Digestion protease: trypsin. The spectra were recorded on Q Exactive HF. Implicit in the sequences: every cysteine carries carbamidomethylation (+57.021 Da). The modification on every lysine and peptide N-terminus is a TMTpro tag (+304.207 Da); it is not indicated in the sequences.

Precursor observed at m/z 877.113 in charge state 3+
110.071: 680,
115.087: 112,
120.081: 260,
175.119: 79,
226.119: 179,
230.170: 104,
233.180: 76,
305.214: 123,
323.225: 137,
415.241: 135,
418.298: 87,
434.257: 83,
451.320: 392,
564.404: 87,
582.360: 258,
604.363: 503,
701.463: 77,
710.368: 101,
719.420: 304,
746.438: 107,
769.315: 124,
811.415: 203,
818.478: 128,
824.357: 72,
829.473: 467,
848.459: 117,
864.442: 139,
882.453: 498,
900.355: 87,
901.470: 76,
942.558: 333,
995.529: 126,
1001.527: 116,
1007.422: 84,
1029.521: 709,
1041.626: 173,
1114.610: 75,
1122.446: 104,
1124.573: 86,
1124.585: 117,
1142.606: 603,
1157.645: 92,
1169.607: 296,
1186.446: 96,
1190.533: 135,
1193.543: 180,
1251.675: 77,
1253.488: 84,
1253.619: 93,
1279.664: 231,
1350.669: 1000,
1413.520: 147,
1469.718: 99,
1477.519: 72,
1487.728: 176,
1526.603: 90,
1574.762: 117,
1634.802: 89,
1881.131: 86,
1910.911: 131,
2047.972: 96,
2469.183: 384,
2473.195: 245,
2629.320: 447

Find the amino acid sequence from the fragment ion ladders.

A precursor at m/z 877.113 with charge 3+ means a neutral mass of 2628.317 Da.

y ladder from the C-terminus, baseline water + proton = 19.018:
y1 451.320: +432.302 = K(+304.21)
y2 582.360: +131.040 = M
y3 719.420: +137.060 = H
y4 848.459: +129.039 = E
y5 995.529: +147.070 = F
y6 1124.573: +129.044 = E
y7 1253.619: +129.046 = E
y8 1350.669: +97.050 = P
y9 1487.728: +137.059 = H
From the last y ion up to MH+: 1141.60 = an unresolved gap

Here is the b series, read from the N-terminus and starting from a proton (1.007):
b1 434.257: +433.250 = E with the terminal +304.21
b3 710.368: +276.111 = possibly E + F (order not shown)
b4 811.415: +101.047 = T
b5 882.453: +71.038 = A
b6 1029.521: +147.068 = F
b7 1142.606: +113.085 = L/I
b8 1279.664: +137.058 = H
b(n) 1634.802: +355.138 = an unresolved gap
b(n) 1910.911: +276.109 = possibly E + F (order not shown)
b(n) 2047.972: +137.061 = H
From the last b ion to the whole peptide (MH+ - H2O): 563.34 = possibly K(+304.21) + M (order not shown)

Together the steps give E[276.111 Da]TAFLHPEEFEHMK, with each open stretch written as its mass. Each L may be isoleucine.

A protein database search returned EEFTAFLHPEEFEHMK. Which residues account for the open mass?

EF accounts for the 276.111 gap (calc. 276.111).
The peptide's calculated mass is 2628.318 Da.

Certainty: 99%
Ions assigned: imm(H) at 110.071, imm(F) at 120.081, whole tag at 305.214, b1 at 434.257, y1 at 451.320, y2 at 582.360, b3 at 710.368, y3 at 719.420, internal PEEFEH at 769.315, b4 at 811.415, y4 at 848.459, b5-18 at 864.442, b5 at 882.453, y5 at 995.529, a6 at 1001.527, b6 at 1029.521, a7 at 1114.610, y6 at 1124.573, b7-18 at 1124.585, b7 at 1142.606, a8 at 1251.675, y7 at 1253.619, b8 at 1279.664, y8 at 1350.669, y9-18 at 1469.718, y9 at 1487.728, b11 at 1634.802, b13 at 1910.911, b14 at 2047.972, precursor at 2629.320
Probable co-eluting peptide: IGEPQLVICMDCSADTM[Oxidation]TNR/3 at m/z 877.74, with y1 at 175.119, b3 at 604.363, y7 at 824.357, b5 at 829.473, b6 at 942.558, b7 at 1041.626, y10 at 1186.446, y12 at 1477.519